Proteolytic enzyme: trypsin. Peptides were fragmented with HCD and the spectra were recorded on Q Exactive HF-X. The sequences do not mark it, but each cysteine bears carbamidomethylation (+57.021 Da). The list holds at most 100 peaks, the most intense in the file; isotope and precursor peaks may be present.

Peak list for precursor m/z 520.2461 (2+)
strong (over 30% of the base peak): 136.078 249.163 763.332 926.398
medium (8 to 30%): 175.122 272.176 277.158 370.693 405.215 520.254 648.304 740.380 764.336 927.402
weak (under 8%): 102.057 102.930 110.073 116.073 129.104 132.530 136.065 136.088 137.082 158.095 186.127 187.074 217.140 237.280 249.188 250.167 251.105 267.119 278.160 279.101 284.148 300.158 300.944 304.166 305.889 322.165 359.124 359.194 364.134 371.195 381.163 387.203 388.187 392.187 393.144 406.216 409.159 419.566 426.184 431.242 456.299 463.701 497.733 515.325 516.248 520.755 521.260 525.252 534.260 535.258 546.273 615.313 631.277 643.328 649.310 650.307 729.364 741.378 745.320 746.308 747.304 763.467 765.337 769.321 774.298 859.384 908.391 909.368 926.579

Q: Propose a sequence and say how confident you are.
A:
- LYDNETER - 0.99

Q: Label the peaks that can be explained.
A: 763.332: y6 | 249.163: a2 | 136.078: Y immonium | 926.398: y7 | 648.304: y5 | 764.336: y6 iso1 | 927.402: y7 iso1 | 175.122: y1 | 277.158: b2 | 405.215: y3 | 250.167: a2 iso1 | 746.308: y6-NH3 | 534.260: y4 | 649.310: y5 iso1 | 137.082: Y immonium iso1 | 392.187: b3 | 279.101: internal YD | 745.320: y6-H2O | 631.277: y5-NH3 | 516.248: y4-H2O | 463.701: y7(2+) | 909.368: y7-NH3 | 304.166: y2 | 251.105: internal YD-CO | 388.187: y3-NH3 | 406.216: y3 iso1 | 908.391: y7-H2O | 278.160: b2 iso1 | 158.095: y1-NH3 | 765.337: y6 iso2 | 359.124: internal DNE | 387.203: y3-H2O | 393.144: internal YDN | 102.057: E immonium

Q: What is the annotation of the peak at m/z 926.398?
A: m/z 926.398 is assigned as y7, that is, the last 7 residues (YDNETER), charge 1+.